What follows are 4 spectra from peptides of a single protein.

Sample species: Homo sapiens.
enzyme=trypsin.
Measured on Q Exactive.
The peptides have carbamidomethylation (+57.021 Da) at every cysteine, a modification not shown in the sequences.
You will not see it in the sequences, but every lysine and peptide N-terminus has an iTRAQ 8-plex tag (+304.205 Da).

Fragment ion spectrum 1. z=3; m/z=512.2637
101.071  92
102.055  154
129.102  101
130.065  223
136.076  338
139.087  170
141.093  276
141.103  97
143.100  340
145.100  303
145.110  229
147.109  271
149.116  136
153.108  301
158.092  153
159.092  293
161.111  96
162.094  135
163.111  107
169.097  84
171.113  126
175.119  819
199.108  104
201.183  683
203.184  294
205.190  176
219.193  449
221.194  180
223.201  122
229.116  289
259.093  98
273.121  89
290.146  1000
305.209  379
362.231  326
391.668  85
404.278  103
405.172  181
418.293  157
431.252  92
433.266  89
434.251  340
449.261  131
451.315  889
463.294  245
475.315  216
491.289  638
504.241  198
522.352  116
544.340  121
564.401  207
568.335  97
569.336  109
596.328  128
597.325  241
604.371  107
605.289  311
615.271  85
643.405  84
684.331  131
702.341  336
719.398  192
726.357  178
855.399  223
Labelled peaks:
175.119 y1+ +R
290.146 y2+ +D
405.172 y3+ +D
504.241 y4+ +V
605.289 y5+ +T
702.341 y6+ +P
491.289 b1+ +W
604.371 b2+ +I
719.398 b3+ +D
158.092 y1-NH3+
273.121 y2-NH3+
684.331 y6-H2O+
463.294 a1+
159.092 imm(W)
Suggested sequence: WIDNPTVDDR 99%

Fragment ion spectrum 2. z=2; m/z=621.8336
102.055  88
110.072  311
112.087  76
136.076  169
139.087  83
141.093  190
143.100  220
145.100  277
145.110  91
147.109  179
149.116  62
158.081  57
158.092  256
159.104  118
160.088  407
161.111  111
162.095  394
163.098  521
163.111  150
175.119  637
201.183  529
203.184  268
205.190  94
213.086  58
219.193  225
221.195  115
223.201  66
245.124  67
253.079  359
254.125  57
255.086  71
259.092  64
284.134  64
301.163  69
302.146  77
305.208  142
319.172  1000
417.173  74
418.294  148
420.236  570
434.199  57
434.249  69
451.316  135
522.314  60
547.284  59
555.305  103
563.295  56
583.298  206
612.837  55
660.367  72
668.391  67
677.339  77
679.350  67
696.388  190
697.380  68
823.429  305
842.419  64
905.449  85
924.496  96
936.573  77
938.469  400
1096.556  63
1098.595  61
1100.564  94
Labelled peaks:
175.119 y1+ +R
319.172 y3+ +GS
434.199 y4+ +D
547.284 y5+ +I
660.367 y6+ +L
823.429 y7+ +Y
420.236 b1+ +D
583.298 b2+ +Y
696.388 b3+ +L
924.496 b5+ +ID
158.092 y1-NH3+
245.124 y2-NH3+
301.163 y3-H2O+
302.146 y3-NH3+
417.173 y4-NH3+
555.305 a2+
668.391 a3+
612.837 p-H2O++
112.087 imm(R-NH3)
136.076 imm(Y)
Suggested sequence: DYLIDGSR 99%

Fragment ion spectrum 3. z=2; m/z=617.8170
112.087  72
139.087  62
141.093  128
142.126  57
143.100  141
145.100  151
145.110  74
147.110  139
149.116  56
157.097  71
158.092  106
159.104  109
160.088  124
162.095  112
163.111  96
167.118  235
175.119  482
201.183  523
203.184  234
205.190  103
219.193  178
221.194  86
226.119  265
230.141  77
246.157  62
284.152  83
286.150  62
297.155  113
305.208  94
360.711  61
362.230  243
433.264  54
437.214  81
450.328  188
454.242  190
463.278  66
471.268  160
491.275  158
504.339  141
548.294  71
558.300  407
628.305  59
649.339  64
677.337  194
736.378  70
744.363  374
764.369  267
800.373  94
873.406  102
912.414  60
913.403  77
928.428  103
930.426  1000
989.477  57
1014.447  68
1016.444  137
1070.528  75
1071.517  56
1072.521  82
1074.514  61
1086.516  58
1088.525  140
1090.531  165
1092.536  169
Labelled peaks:
175.119 y1+ +R
246.157 y2+ +A
471.268 y4+ +PQ
558.300 y5+ +S
744.363 y7+ +GE
873.406 y8+ +E
437.214 y8++
362.230 b1+ +G
491.275 b2+ +E
548.294 b3+ +G
677.337 b4+ +E
764.369 b5+ +S
989.477 b7+ +PQ
158.092 y1-NH3+
454.242 y4-NH3+
463.278 a2+
736.378 a5+
297.155 internal PQA
112.087 imm(R-NH3)
Suggested sequence: GEGESPQAR 99%

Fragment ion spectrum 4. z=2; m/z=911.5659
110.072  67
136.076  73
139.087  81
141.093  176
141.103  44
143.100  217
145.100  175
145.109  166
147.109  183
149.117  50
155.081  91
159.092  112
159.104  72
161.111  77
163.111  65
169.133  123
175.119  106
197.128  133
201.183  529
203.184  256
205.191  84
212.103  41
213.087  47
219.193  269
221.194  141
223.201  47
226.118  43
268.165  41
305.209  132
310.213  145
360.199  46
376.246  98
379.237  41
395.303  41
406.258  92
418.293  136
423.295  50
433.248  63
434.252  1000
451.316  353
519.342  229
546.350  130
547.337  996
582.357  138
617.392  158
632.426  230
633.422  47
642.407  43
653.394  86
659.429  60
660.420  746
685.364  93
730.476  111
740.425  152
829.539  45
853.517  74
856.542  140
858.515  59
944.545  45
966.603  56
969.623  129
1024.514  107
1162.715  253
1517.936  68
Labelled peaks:
451.316 y1+ +K
582.357 y2+ +M
653.394 y3+ +A
740.425 y4+ +S
853.517 y5+ +I
1162.715 y8+ +PVL
434.252 b1+ +E
547.337 b2+ +L
660.420 b3+ +L
856.542 b5+ +PV
969.623 b6+ +L
642.407 b3-H2O+
406.258 a1+
519.342 a2+
632.426 a3+
169.133 internal PV-CO
197.128 internal PV
310.213 internal LPV
423.295 internal LLPV
305.209 tag ion
Suggested sequence: ELLPVLISAMK 99%

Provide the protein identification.
Vinculin (VCL, P18206).

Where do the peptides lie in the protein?
DYLIDGSR (106-113), ELLPVLISAMK (200-210), WIDNPTVDDR (503-512), GEGESPQAR (562-570).

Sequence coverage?
38 of 1134 residues, which is 3%.